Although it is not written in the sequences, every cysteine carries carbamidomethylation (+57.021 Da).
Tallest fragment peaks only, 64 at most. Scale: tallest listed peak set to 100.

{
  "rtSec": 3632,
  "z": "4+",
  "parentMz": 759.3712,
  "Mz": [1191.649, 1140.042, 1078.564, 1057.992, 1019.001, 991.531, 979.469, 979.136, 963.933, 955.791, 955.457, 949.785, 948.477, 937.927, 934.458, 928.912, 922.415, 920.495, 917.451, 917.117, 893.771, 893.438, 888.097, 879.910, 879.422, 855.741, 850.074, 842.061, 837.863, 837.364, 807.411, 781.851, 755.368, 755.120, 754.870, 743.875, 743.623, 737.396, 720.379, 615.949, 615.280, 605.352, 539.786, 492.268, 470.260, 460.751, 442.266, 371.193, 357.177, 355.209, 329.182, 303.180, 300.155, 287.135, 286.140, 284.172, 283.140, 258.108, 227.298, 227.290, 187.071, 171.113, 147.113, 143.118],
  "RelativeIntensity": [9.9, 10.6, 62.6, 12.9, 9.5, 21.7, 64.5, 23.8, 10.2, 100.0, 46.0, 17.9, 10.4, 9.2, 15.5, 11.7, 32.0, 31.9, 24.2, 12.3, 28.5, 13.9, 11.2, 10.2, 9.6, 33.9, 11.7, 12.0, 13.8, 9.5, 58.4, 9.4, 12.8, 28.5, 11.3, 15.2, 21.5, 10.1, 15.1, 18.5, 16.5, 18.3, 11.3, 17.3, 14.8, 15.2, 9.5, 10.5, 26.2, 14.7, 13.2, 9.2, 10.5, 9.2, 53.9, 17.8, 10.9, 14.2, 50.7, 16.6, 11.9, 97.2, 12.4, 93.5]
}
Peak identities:
955.791 → y27^3+ iso1
171.113 → b2
143.118 → a2
979.469 → y28^3+ iso1
1078.564 → y10
807.411 → y7
286.140 → b3
955.457 → y27^3+
855.741 → y24^3+
922.415 → b18^2+
920.495 → y8
755.120 → precursor-NH3^4+
893.771 → y25^3+ iso1
357.177 → b4
917.451 → y26^3+ iso1
979.136 → y28^3+
991.531 → y9
605.352 → y5
284.172 → y2
492.268 → y4
460.751 → y8^2+
720.379 → y6
470.260 → b5
355.209 → y3
258.108 → int. ADA
893.438 → y25^3+
329.182 → a4
1057.992 → b21^2+
755.368 → precursor-NH3^4+ iso1
147.113 → y1
917.117 → y26^3+
187.071 → int. AD
754.870 → precursor-H2O^4+
539.786 → y10^2+
283.140 → int. PNA
1140.042 → y21^2+
371.193 → int. ADAL
300.155 → int. DAL
737.396 → y14^2+
1191.649 → y11
879.422 → y16^2+
442.266 → a5
287.135 → int. TNA
303.180 → y5^2+
Candidate: VADALTNAVAHVDDM[Oxidation]PNALSALSDLHAHK and a sodium ion in place of a proton (+21.982 Da), position not fixed by the fragments 90%
Taxon: Homo sapiens; Precursor neutral mass: 3033.456 Da

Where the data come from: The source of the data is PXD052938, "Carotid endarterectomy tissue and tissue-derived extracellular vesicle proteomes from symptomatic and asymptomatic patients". Organism of origin: Homo sapiens. Peptides were generated by digestion with trypsin. Fragmentation by HCD; spectra measured on Orbitrap Exploris 480.